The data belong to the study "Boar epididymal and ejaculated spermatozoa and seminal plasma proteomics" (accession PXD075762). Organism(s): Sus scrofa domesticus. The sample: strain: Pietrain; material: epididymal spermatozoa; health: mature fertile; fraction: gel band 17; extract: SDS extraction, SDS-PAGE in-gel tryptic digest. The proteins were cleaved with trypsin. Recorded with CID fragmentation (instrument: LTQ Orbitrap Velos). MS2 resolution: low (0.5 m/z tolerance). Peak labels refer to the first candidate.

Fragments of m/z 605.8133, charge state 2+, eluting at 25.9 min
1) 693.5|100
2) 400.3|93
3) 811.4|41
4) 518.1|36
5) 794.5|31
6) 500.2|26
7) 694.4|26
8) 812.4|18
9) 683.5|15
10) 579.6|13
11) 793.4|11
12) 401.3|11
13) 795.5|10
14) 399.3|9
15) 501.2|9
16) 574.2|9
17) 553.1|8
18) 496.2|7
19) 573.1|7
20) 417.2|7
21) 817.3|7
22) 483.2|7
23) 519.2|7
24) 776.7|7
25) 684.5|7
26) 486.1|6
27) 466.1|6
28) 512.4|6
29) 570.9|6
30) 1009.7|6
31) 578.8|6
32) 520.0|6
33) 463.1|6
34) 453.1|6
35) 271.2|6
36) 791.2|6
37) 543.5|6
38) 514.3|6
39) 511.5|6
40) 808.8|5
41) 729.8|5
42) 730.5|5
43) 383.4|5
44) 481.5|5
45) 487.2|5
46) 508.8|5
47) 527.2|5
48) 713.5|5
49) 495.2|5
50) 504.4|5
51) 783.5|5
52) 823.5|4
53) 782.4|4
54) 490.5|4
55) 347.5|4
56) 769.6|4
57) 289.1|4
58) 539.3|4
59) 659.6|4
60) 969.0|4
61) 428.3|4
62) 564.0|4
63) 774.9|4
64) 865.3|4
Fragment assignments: [(271.2, "b3-18"), (289.1, "b3"), (399.3, "b4-18"), (400.3, "y4"), (401.3, "y4+i"), (417.2, "b4"), (500.2, "b5-18"), (518.1, "b5"), (519.2, "b5+i"), (693.5, "y7"), (694.4, "y7+i"), (783.5, "a8"), (793.4, "b8-18"), (794.5, "y8"), (795.5, "y8+i"), (811.4, "b8"), (812.4, "b8+i")]
Top candidate: NSSQTPPVPGAR, high
Mods: none; Chemical formula: C50H83N17O18; Mass error: +1.5 ppm; Cleavages seen: 4 of 11; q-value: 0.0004; Protein match: Uncharacterized protein (A0A8D1L8S2); Residues: 102-113; Measured neutral mass: 1209.612 Da; Order taken from the database: N1-S3, P6-V8, P9-R12